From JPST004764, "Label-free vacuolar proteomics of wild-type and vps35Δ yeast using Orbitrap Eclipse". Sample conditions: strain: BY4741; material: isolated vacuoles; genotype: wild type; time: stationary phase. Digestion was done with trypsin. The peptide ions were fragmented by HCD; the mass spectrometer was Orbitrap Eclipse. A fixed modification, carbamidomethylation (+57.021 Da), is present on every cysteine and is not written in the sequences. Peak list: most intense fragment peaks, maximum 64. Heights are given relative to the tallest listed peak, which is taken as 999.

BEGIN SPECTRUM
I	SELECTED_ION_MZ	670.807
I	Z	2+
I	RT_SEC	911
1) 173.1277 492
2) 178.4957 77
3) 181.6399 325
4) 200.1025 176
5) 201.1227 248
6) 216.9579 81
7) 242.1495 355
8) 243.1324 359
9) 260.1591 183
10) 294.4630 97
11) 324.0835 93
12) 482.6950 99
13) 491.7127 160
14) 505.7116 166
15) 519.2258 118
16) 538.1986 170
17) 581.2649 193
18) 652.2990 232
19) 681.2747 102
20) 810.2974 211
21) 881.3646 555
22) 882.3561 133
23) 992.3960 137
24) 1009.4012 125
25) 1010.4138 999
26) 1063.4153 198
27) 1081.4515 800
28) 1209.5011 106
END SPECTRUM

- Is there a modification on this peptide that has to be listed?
  No.

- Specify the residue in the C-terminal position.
  It is leucine or isoleucine (L/I).

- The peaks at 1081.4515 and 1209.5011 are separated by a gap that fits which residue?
  The gap equals 128.0496 and corresponds to glutamine (Q), which has a residue mass of 128.0586.

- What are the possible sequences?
  TVNEHANDEAQL
Assignment confidence: firm, 99%
Next best: n/a

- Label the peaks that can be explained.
  a2 173.1277, int AQ 200.1025, b2 201.1227, y2-H2O 242.1495, y2-NH3 243.1324, y2 260.1591, b9++ 505.7116, b5 581.2649, b6 652.2990, b8 881.3646, b9-H2O 992.3960, b9 1010.4138, b10 1081.4515, b11 1209.5011

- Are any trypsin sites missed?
  No missed cleavages.

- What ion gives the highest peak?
  m/z 1010.4138 corresponds to b9, i.e. the first 9 residues (TVNEHANDE), charge 1+.